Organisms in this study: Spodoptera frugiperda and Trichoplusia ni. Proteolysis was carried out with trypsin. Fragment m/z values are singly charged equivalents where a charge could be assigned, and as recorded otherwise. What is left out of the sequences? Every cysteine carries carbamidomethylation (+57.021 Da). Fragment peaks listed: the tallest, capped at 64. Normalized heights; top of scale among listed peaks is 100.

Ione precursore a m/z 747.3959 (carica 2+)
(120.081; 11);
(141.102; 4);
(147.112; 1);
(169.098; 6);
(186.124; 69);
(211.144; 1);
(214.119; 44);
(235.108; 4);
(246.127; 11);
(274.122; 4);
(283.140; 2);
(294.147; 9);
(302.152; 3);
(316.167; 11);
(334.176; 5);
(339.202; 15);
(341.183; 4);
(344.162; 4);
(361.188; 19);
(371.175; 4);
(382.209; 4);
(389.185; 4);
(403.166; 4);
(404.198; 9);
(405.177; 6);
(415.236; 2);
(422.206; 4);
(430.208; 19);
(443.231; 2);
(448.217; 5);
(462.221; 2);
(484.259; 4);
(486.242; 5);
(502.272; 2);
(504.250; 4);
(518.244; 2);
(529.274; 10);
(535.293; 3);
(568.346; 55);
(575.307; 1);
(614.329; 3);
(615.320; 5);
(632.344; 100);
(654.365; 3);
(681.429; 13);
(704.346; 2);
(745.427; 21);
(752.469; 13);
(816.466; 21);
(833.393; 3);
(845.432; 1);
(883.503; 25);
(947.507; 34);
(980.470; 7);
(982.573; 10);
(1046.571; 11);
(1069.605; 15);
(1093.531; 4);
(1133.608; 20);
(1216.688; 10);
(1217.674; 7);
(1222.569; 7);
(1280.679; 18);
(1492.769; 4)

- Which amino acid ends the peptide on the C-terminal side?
  It is lysine (K).

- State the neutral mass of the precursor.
  Subtract 1.00728 from the m/z and multiply the result by 2: 1492.777 Da.

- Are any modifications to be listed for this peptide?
  Yes. Present: oxidation on M12.

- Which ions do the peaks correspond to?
  147.112 y1, 294.147 y2, 422.206 y3, 535.293 y4, 632.344 y5, 745.427 y6, 816.466 y7, 947.507 y8, 1046.571 y9, 1133.608 y10, 1280.679 y11, 214.119 b2, 361.188 b3, 448.217 b4, 404.198 y3-H2O, 405.177 y3-NH3, 568.346 y5-CH4SO, 615.320 y5-NH3, 681.429 y6-CH4SO, 752.469 y7-CH4SO, 883.503 y8-CH4SO, 982.573 y9-CH4SO, 1069.605 y10-CH4SO, 344.162 b3-NH3, 430.208 b4-H2O, 529.274 b5-H2O, 845.432 b8-NH3, 186.124 a2, 211.144 int(LP), 235.108 int(FS), 302.152 int(VMA), 316.167 int(MAL), 334.176 int(VFS), 339.202 int(PLQ), 389.185 int(LQM(ox)), 415.236 int(VMAL), 486.242 int(PLQM(ox)), 120.081 F immonium

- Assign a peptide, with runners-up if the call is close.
  NVFSVMALPLQM(ox)K
Conf.: very strong
Alternatives: nothing close

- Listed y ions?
  y1, y2, y3, y4, y5, y6, y7, y8, y9, y10 and y11.

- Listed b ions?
  b2, b3 and b4.